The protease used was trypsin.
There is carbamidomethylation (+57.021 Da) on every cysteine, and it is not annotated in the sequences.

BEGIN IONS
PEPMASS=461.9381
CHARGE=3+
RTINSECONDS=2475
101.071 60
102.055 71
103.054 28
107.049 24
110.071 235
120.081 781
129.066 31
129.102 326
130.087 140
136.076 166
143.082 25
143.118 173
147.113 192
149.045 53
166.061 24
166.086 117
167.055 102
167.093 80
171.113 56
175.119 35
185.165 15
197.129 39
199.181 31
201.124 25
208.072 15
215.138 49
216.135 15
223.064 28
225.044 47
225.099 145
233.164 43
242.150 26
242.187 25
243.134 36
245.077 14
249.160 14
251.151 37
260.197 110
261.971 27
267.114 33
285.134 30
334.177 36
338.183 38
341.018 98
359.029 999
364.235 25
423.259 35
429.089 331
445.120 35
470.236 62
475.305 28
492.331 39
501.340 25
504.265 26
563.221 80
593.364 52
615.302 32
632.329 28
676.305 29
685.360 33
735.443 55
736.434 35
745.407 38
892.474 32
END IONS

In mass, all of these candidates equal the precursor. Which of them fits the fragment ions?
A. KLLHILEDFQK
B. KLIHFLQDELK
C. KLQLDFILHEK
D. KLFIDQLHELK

Best fit: B
Counting the matched b and y ions gives 4 for A, 8 for B, 2 for C and 3 for D.

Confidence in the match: high
Identified fragments: 101.07 (imm(Q)), 102.06 (imm(E)), 110.07 (imm(H)), 120.08 (imm(F)), 129.10 (y1-H2O), 130.09 (y1-NH3), 147.11 (y1), 242.19 (b2), 260.20 (y2), 364.24 (internal LIH), 475.31 (b4-NH3), 492.33 (b4), 504.27 (y4), 615.30 (y5-NH3), 632.33 (y5), 735.44 (b6-NH3), 745.41 (y6), 892.47 (y7)